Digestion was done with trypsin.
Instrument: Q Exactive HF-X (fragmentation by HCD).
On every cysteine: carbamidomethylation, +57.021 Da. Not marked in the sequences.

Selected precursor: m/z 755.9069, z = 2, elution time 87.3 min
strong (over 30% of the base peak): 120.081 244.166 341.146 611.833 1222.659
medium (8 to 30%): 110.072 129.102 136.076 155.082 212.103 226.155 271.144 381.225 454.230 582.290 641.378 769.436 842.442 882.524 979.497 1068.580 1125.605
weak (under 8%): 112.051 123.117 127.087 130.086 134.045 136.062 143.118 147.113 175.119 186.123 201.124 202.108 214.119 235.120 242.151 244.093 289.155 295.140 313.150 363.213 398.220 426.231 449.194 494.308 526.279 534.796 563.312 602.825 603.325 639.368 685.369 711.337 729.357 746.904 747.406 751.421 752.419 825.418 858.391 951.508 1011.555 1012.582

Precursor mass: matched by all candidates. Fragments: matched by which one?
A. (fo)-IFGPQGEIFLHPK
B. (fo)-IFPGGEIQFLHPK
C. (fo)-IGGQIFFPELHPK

B
Matched ions (b and y): 11 for A, 16 for B and 5 for C.

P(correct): 85%
Matched peaks: 147.113 is y1 +K; 244.166 is y2 +P; 381.225 is y3 +H; 494.308 is y4 +L; 641.378 is y5 +F; 769.436 is y6 +Q; 882.524 is y7 +I; 1011.555 is y8 +E; 1068.580 is y9 +G; 534.796 is y9^2; 1125.605 is y10 +G; 563.312 is y10^2; 1222.659 is y11 +P; 611.833 is y11^2; 685.369 is y12^2 +F; 289.155 is b2 +(fo)-IF; 129.102 is y1-H2O; 130.086 is y1-NH3; 226.155 is y2-H2O; 363.213 is y3-H2O; 526.279 is y9-NH3^2; 602.825 is y11-H2O^2; 603.325 is y11-NH3^2; 271.144 is b2-H2O; 746.904 is prec-H2O^2; 127.087 is int(PG-CO); 155.082 is int(PG); 212.103 is int(PGG); 235.120 is int(HP); 242.151 is int(IQ); 244.093 is int(GGE); 341.146 is int(PGGE); 398.220 is int(FLH); 454.230 is int(PGGEI); 582.290 is int(PGGEIQ); 110.072 is Imm-H; 120.081 is Imm-F; 747.406 is prec-H2O^2 13C